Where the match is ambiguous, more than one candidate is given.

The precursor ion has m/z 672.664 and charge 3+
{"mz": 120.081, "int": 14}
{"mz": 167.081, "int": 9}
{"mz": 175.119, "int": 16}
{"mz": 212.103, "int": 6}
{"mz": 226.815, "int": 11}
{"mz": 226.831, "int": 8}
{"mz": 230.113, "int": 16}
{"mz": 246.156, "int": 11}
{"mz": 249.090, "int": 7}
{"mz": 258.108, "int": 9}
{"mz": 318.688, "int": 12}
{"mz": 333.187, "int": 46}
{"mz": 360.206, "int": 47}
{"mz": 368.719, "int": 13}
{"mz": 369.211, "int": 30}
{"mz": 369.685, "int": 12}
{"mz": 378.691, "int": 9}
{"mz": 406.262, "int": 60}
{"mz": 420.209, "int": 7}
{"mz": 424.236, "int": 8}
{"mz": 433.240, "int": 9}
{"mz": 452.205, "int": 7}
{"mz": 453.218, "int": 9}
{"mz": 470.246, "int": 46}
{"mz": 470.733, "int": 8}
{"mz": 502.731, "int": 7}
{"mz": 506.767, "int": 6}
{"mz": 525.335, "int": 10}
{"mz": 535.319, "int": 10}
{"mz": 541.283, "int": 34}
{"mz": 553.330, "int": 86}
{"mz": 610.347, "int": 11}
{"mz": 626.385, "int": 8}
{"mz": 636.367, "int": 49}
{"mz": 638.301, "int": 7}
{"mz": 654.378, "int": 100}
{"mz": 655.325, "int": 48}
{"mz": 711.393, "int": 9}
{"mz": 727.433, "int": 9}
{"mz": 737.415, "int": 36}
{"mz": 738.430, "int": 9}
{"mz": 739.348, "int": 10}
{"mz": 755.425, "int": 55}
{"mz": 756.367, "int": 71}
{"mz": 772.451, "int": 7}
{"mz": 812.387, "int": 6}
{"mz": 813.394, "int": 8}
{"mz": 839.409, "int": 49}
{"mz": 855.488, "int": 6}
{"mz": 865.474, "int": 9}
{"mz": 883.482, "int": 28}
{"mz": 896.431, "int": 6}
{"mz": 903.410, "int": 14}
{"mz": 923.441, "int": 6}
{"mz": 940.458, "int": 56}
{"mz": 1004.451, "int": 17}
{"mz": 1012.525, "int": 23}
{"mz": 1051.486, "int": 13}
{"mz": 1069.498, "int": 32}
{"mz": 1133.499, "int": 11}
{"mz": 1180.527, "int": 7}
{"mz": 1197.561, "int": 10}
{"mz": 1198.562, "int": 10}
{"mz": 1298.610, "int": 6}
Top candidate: (tmtpro)-TFTTQETM(ox)TNAHSAR, almost certain, 99%
Modifications: a TMTpro tag on the N-terminus and oxidation on M8 | Calculated mass: 2014.9703 Da | Matched intensity: 82% | Bonds covered: 14 of 14 | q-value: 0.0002 | Observed mass: 2014.970 Da | Order taken from the database: none
Assigned peaks: F immonium at 120.081; y1 at 175.119; int TQ-H2O at 212.103; int TQ at 230.113; y2 at 246.156; int TM(ox) at 249.090; int QE at 258.108; y3 at 333.187; y7-H2O++ at 369.685; y7++ at 378.691; b1 at 406.262; y8-CH4SO++ at 420.209; y8++ at 452.205; y4-NH3 at 453.218; y4 at 470.246; y9-CH4SO++ at 470.733; y9++ at 502.731; a2 at 525.335; b2-H2O at 535.319; y5 at 541.283; b2 at 553.330; a3 at 626.385; b3-H2O at 636.367; y6-NH3 at 638.301; b3 at 654.378; y6 at 655.325; a4 at 727.433; b4-H2O at 737.415; y7-NH3 at 739.348; b4 at 755.425; y7 at 756.367; y8-CH4SO at 839.409; a5 at 855.488; b5-H2O at 865.474; b5 at 883.482; y8 at 903.410; y9-CH4SO at 940.458; y9 at 1004.451; b6 at 1012.525; y10-CH4SO at 1069.498; y10 at 1133.499; y11-CH4SO at 1197.561; y11-CH4SO 13C at 1198.562; y12-CH4SO at 1298.610

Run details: The peptides come from proteins digested with trypsin. Mass spectrometer: Orbitrap Fusion Lumos.